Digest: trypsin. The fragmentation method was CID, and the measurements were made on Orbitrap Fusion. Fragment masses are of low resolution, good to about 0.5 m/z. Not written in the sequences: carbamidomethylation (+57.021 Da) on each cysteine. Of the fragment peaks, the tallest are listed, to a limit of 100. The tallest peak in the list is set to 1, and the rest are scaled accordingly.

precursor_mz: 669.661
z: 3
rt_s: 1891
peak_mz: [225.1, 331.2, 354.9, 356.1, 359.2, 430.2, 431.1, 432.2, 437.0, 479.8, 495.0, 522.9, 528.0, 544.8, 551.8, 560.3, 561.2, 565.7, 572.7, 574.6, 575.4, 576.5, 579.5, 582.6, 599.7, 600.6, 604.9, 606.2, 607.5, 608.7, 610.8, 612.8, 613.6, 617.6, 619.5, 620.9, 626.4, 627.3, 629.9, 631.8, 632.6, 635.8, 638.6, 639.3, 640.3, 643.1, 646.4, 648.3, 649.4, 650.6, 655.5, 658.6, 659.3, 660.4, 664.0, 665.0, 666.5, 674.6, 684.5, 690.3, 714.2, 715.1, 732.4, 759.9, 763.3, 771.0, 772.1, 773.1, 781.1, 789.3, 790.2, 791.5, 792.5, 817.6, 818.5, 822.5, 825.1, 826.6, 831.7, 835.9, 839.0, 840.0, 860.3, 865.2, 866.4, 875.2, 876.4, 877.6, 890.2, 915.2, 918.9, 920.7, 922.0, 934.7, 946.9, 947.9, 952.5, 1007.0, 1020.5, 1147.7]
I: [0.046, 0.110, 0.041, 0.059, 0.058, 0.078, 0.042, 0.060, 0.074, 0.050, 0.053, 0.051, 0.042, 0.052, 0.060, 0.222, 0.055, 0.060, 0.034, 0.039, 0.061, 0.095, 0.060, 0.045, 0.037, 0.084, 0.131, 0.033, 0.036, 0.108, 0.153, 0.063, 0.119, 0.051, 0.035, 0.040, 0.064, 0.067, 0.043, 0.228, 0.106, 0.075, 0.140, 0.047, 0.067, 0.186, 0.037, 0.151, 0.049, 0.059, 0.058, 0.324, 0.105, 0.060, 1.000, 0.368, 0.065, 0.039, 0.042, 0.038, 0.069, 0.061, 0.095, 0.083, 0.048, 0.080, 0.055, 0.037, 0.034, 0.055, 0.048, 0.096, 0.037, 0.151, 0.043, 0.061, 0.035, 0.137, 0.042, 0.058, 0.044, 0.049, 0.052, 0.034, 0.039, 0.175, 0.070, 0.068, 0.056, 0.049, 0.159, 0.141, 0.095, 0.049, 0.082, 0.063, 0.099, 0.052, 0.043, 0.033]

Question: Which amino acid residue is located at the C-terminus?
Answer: Lysine (K)

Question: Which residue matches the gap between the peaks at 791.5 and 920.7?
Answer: Peak-to-peak difference 129.2; matches glutamate (E), residue mass 129.0.

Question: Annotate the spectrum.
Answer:
y3 331.2
y7 791.5
y8 920.7
y10 1147.7
y11(2+) 638.6
y13(2+) 759.9
y14(2+) 817.6
y15(2+) 875.2
y16(2+) 918.9
y17(2+) 946.9
y17(3+) 631.8
b7 732.4
b11(2+) 608.7
y5-NH3 560.3
b17-H2O(2+) 922.0
precursor-H2O(3+) 664.0
y5-NH3 M+1 561.2
y7 M+1 792.5

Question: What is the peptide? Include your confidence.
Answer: NGSDDQDKKVETLM(+15.99)VPSK, high

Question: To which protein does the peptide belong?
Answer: Kinectin (KTN1, Q86UP2), residues 172 to 189.

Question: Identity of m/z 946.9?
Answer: m/z 946.9 is assigned as y17(2+), that is, the last 17 residues (GSDDQDKKVETLMVPSK), charge 2+.

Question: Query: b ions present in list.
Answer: b7 and b11.

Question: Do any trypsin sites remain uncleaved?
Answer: 2 altogether: after K8 and K9.